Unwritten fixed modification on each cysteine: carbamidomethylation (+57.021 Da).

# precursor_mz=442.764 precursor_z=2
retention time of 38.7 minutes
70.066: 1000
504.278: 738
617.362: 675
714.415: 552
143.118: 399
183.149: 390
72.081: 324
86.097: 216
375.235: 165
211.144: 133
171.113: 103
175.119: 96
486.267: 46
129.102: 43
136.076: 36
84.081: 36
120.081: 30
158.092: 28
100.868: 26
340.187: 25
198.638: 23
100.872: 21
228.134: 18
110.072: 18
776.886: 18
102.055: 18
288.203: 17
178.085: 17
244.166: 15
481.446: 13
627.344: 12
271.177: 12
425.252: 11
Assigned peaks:
- P immonium, 70.066
- V immonium, 72.081
- L/I immonium, 86.097
- E immonium, 102.055
- a(2), 143.118
- y(1)-NH3, 158.092
- b(2), 171.113
- y(1), 175.119
- int(PL-CO), 183.149
- int(PL), 211.144
- y(2)-NH3, 271.177
- y(2), 288.203
- int(PLE), 340.187
- y(3), 375.235
- y(4)-H2O, 486.267
- y(4), 504.278
- y(5), 617.362
- y(6), 714.415
Leading candidate: AVPLESLR
Reliability: 99%
Lower-ranked matches: nothing close
Modified residues: none
Chemical formula: C39H69N11O12
Matched intensity: 94%
Backbone bonds with an ion: 6 of 7
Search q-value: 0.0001
Taxon: Schistosoma mansoni
Measured neutral mass: 883.513 Da

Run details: Organism of origin: Schistosoma mansoni. Sample conditions: material: esophageal fragment; time: adult, 45 days after mouse infection. The proteins underwent trypsin digestion.